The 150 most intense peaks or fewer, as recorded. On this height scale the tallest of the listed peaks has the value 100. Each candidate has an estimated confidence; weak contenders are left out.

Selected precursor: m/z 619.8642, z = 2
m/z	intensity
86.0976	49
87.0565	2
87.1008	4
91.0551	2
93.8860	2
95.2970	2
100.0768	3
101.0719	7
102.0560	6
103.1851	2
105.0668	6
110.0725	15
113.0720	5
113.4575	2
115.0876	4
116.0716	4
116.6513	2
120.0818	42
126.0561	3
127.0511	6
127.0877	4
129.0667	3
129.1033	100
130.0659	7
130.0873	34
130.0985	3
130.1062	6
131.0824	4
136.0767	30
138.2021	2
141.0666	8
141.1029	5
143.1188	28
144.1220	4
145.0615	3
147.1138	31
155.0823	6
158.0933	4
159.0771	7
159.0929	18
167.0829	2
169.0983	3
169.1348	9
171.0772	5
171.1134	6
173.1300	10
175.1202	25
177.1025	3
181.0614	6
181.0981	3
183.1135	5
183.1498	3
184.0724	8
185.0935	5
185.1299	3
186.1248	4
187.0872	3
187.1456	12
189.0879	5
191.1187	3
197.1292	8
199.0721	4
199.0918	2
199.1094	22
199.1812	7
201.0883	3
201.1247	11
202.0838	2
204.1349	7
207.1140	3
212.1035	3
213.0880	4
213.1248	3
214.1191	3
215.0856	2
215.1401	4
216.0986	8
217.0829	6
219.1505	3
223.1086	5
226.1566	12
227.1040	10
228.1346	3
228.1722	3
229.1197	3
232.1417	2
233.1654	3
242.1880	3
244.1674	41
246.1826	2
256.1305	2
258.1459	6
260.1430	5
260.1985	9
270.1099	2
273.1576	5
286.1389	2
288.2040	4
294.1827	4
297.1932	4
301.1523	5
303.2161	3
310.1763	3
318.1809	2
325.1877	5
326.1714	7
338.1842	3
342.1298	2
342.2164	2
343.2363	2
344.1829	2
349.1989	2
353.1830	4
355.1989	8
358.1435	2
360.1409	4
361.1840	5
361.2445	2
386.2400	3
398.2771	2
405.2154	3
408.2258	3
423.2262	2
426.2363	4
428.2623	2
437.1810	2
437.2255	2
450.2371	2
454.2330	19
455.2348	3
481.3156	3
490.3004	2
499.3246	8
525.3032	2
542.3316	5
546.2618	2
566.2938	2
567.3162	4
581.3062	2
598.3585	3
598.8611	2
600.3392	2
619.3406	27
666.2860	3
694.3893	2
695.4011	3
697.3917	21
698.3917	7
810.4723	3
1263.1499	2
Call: [Carbamyl]-TGVKLPGGLEPK [likely, 70%]
Observed mass: 1237.714 Da
Peak labels: {"86.0976": "imm(L/I)", "87.1008": "imm(L/I)+i", "102.0560": "imm(E)", "129.1033": "y1-18", "130.0873": "y1-17", "145.0615": "b1", "147.1138": "y1", "184.0724": "b2-18", "202.0838": "b2", "212.1035": "internal-PGG", "226.1566": "y2-18", "228.1346": "internal-GGL", "244.1674": "y2", "273.1576": "a3", "301.1523": "b3", "325.1877": "internal-LPGG", "349.1989": "y7^2", "355.1989": "y3-18", "398.2771": "internal-GVKL", "454.2330": "internal-PGGLE", "455.2348": "internal-PGGLE+i", "525.3032": "b5-17", "542.3316": "b5", "600.3392": "y6", "697.3917": "y7", "698.3917": "y7+i", "810.4723": "y8"}

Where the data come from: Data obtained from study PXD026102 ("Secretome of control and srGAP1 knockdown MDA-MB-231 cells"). Organism of origin: Homo sapiens. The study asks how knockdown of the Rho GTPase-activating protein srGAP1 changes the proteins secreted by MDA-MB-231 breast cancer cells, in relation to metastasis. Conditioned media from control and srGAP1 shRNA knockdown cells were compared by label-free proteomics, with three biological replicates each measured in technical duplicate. Conditions of this sample: strain: MDA-MB-231; material: conditioned medium (secretome); health: breast cancer; time: 48 h conditioning. The proteins underwent trypsin digestion. Spectrometer: Q Exactive HF.